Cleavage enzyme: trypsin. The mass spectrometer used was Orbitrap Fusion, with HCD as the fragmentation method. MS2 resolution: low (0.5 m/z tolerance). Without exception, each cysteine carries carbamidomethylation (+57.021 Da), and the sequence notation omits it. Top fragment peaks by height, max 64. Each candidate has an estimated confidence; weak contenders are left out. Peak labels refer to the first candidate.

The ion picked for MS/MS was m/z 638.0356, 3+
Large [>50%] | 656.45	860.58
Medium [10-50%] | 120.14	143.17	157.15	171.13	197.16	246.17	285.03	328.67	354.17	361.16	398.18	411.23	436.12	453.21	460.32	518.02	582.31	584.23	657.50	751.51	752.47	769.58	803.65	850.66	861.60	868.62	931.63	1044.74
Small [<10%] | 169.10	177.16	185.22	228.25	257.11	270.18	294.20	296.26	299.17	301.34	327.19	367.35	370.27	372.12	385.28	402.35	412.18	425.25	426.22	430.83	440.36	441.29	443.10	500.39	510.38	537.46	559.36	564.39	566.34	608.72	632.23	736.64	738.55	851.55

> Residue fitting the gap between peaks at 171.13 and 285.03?
The match is asparagine (N): gap 113.90, residue mass 114.04.

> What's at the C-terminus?
K, lysine.

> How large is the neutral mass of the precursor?
A neutral mass of 1911.085 Da follows from (m/z − 1.00728) × 3.

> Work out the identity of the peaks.
246.17 y2, 361.16 y3, 460.32 y4, 559.36 y5, 656.45 y6, 328.67 y6++, 803.65 y7, 402.35 y7++, 860.58 y8, 430.83 y8++, 931.63 y9, 1044.74 y10, 171.13 b2, 285.03 b3, 372.12 b4, 584.23 b6, 769.58 b9, 868.62 b10, 228.25 y2-H2O, 354.17 b4-H2O, 453.21 b5-H2O, 566.34 b6-H2O, 751.51 b9-H2O, 752.47 b9-NH3, 518.02 b12-H2O++, 257.11 a3, 143.17 a2 or b3++, 632.23 prec-H2O+++, 120.14 imm(F), 657.50 y6 13C, 861.60 y8 13C

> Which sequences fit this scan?
GLNSVLGAGVLAGFPVVDVK
Assignment confidence: high
Competing matches: none found

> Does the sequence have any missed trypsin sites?
The peptide contains none.